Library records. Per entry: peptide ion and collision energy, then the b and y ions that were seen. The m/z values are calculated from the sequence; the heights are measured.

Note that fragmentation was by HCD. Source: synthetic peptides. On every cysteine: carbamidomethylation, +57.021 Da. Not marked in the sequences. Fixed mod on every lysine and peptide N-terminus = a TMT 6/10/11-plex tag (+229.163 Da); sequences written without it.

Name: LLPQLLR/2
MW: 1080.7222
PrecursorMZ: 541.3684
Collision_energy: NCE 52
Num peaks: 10
175.119 73 y1
288.203 7 y2
343.254 76 b1
401.287 5 y3
456.338 100 b2
529.346 2 y4
553.391 4 b3
626.398 15 y5
681.450 16 b4
739.482 3 y6

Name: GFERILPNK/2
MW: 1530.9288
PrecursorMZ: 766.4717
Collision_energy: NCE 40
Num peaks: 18
287.192 17 b1
360.206 7 b4^2
376.276 58 y1
434.260 15 b2
473.290 7 b6^2
485.324 14 y6^2
490.319 20 y2
521.816 3 b7^2
563.303 22 b3
587.371 100 y3
700.456 25 y4
719.404 30 b4
813.540 13 y5
832.488 10 b5
945.572 12 b6
969.641 7 y6
1042.625 3 b7
1156.668 17 b8

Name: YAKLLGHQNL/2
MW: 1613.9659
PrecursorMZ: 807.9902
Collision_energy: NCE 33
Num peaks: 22
132.102 2 y1
246.145 1 y2
374.203 8 y3
393.234 24 b1
464.271 6 b2
511.262 15 y4
524.352 21 b5^2
552.863 26 b6^2
568.284 15 y5
611.877 2 y9^2
621.392 91 b7^2
681.368 8 y6
685.421 100 b8^2
742.443 78 b9^2
794.452 5 y7
821.529 19 b3
934.613 21 b4
1047.697 22 b5
1104.718 20 b6
1151.710 4 y8
1222.747 8 y9
1241.777 8 b7

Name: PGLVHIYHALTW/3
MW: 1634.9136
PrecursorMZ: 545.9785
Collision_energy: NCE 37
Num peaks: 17
205.097 51 y1
306.145 50 y2
367.232 65 b5^2
384.244 7 b2
423.774 47 b6^2
497.328 34 b3
505.305 43 b7^2
573.835 100 b8^2
596.397 54 b4
609.353 71 b9^2
627.325 2 y5
665.895 7 b10^2
716.419 1 b11^2
733.456 35 b5
790.388 1 y6
846.540 23 b6
1009.603 23 b7

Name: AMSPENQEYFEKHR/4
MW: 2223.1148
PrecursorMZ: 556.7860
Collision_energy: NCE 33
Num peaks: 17
175.119 15 y1
301.207 13 b1
312.178 3 y2
335.222 8 y3^2
399.743 7 y4^2
432.248 29 b2
473.277 19 y5^2
519.280 100 b3
554.809 50 y6^2
569.288 3 y11^3
619.330 37 y7^2
669.436 1 y3
683.359 15 y8^2
740.381 20 y9^2
745.375 24 b5
804.902 3 y10^2
859.418 4 b6

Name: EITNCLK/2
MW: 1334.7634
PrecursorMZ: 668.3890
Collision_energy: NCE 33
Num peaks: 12
359.213 100 b1
376.276 71 y1
472.297 63 b2
489.360 30 y2
573.345 27 b3
649.390 30 y3
687.387 27 b4
763.433 38 y4
847.418 32 b5
864.481 80 y5
960.502 27 b6
977.565 58 y6